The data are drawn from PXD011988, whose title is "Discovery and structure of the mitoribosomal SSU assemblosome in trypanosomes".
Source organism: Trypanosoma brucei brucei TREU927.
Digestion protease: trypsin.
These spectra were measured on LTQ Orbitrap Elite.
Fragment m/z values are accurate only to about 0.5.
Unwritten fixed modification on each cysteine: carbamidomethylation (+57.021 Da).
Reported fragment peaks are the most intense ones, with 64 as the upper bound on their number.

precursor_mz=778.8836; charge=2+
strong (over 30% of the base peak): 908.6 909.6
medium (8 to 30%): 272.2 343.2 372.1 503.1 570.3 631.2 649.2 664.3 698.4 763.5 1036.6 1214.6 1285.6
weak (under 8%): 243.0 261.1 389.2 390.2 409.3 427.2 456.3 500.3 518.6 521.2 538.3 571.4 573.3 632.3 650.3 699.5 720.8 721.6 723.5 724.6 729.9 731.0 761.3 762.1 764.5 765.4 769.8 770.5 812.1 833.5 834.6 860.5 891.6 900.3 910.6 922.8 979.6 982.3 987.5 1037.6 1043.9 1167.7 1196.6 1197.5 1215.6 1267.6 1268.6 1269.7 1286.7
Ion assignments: 243.0 b2-H2O | 261.1 b2 | 272.2 y2 | 343.2 y3 | 372.1 b3-H2O | 390.2 b3 | 456.3 y4 | 503.1 b4-H2O | 521.2 b4 | 570.3 y5 | 571.4 y5 iso1 | 631.2 b5-H2O | 649.2 b5 | 650.3 b5 iso1 | 698.4 y6 | 699.5 y6 iso1 | 891.6 y8-NH3 | 908.6 y8 | 909.6 y8 iso1 | 987.5 b8 | 1036.6 y9 | 1037.6 y9 iso1 | 1167.7 y10 | 1196.6 b10-H2O | 1214.6 b10 | 1215.6 b10 iso1 | 1267.6 b11-H2O | 1268.6 b11-NH3 | 1269.7 b11-NH3 iso1 | 1285.6 b11 | 1286.7 b11 iso1
Suggested sequence: EMEMQPLQNLAPR
Confidence: 0.99
Calculated monoisotopic mass: 1555.7487 Da
Precursor error: +2.5 ppm
Intensity explained: 70%
Protein: Ubiquitin-like domain-containing protein (Tb03.48O8.680, Q582T9)
Organism: Trypanosoma brucei
Measured neutral mass: 1555.753 Da
Order taken from the database: E1-M2, P6-L7, P12-R13